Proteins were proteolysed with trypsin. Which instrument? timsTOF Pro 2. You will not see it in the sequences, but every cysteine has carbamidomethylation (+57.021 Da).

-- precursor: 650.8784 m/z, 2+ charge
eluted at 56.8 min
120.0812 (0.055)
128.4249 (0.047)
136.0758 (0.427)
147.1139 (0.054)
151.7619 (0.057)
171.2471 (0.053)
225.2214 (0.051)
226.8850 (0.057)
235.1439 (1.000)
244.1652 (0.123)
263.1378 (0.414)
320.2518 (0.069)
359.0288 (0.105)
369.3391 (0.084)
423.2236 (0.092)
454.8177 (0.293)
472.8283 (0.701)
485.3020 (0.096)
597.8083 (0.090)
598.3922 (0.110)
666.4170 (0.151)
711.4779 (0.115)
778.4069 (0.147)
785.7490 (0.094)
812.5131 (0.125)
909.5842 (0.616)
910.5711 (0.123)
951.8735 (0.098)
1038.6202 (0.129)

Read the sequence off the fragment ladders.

At charge 2+, a precursor m/z of 650.8784 gives a neutral mass of 1299.742 Da.

y series, reading in from the C-terminus, initial value water plus a proton (19.018):
y1 147.1139: +128.0961 = K
y2 244.1652: +97.0513 = P
y4 485.3020: +241.1368 = tentatively L/I + Q, order unknown
y5 598.3922: +113.0902 = L/I
y6 711.4779: +113.0857 = L/I
y7 812.5131: +101.0352 = T
y8 909.5842: +97.0711 = P
y9 1038.6202: +129.0360 = E
Spacing between the final y ion and MH+: 262.13 = tentatively V + Y, order unknown

These singly charged ions give only part of the sequence: <262.13>EPTLL<241.1368>PK. L is written for L/I.

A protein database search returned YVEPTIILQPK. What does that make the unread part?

262.13: YV, 262.132 by calculation
241.1368: LQ, 241.143 by calculation
The peptide's calculated mass is 1299.744 Da.

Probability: 99%
Interpreted peaks:
* 147.1139 = y1
* 244.1652 = y2
* 485.3020 = y4
* 598.3922 = y5
* 711.4779 = y6
* 812.5131 = y7
* 909.5842 = y8
* 1038.6202 = y9
* 263.1378 = b2
* 235.1439 = a2
* 666.4170 = PTIILQ internal
* 136.0758 = imm. Y